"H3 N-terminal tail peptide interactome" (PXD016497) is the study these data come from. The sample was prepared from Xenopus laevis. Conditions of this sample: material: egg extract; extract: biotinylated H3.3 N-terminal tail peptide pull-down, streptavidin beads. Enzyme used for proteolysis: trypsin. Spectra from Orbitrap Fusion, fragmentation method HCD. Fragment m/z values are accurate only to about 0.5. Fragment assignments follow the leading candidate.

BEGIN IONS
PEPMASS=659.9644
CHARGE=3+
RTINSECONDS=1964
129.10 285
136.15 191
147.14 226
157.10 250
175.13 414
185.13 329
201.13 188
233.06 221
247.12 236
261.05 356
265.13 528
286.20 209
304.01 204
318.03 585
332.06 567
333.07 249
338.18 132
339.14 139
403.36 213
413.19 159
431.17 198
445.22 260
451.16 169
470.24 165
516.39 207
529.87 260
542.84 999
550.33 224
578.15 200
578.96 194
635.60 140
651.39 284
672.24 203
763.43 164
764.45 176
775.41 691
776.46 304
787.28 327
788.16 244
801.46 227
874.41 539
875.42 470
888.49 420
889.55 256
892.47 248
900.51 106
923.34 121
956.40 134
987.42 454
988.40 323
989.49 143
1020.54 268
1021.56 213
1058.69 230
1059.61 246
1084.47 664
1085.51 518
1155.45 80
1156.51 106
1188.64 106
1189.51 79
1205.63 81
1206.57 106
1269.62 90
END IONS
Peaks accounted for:
- 136.15: Y immonium
- 157.10: y1-H2O
- 175.13: y1
- 265.13: a2
- 470.24: y4
- 542.84: y10(2+)
- 578.15: b5-H2O or y11(2+)
- 635.60: y12(2+)
- 672.24: y6
- 787.28: y7
- 900.51: y8
- 987.42: y9
- 988.40: y9 13C
- 1084.47: y10
- 1085.51: y10 13C
- 1155.45: y11
- 1269.62: y12
Leading candidate: EYSSELNAPSLDSDSHAR
Assignment confidence: 0.99
Modifications: none
Chemical formula: C81H124N24O34
Mass error: +0.1 ppm
Explained intensity: 33%
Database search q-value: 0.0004